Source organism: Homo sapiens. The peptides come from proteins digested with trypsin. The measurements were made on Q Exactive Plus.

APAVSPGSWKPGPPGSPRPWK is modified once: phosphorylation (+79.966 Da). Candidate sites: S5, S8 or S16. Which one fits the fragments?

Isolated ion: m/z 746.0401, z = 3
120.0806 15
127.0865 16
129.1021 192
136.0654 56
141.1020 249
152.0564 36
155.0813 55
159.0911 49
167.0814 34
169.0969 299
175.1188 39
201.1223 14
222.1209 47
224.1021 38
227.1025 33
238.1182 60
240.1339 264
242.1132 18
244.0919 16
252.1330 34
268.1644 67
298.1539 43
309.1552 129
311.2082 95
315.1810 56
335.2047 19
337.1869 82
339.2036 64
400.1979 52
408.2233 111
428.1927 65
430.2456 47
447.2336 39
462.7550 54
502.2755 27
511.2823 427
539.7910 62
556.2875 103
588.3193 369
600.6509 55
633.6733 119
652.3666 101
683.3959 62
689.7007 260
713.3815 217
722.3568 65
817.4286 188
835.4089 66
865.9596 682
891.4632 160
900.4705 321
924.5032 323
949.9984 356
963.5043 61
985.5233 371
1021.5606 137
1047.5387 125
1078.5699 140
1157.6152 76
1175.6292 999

On the basis of y15^2 at 817.4286 and y16^2 at 865.9596, the site that fits is S5, not S8. The observation of y9^2 at 511.2823, y16^2 at 865.9596 and y11 at 1175.6292 is consistent with S5 and inconsistent with S16. So it is S5: APAVS[+79.9663]PGSWKPGPPGSPRPWK.

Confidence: 0.99
Peak labels:
m/z 127.0865: int PG-28
m/z 129.1021: y1-18
m/z 141.1020: a2
m/z 155.0813: int PG
m/z 159.0911: imm. W
m/z 169.0969: b2
m/z 222.1209: b3-18
m/z 224.1021: int PGS-18
m/z 240.1339: b3
m/z 242.1132: int PGS
m/z 252.1330: int PGP
m/z 268.1644: int PAV
m/z 309.1552: int GPPG
m/z 311.2082: a4
m/z 315.1810: y2-18
m/z 339.2036: b4
m/z 408.2233: b5-98
m/z 428.1927: int PGSW
m/z 430.2456: y3
m/z 462.7550: y8^2
m/z 502.2755: y9-18^2
m/z 511.2823: y9^2
m/z 539.7910: y10^2
m/z 556.2875: int PGSWK
m/z 588.3193: y11^2
m/z 652.3666: y12^2
m/z 683.3959: y5
m/z 713.3815: p-98^3
m/z 722.3568: y20^3
m/z 817.4286: y15^2
m/z 835.4089: b9-98
m/z 865.9596: y16^2
m/z 900.4705: y17-98^2
m/z 924.5032: y8
m/z 949.9984: y18-98^2
m/z 963.5043: b10-98
m/z 985.5233: y19-98^2
m/z 1021.5606: y9
m/z 1078.5699: y10
m/z 1157.6152: y11-18
m/z 1175.6292: y11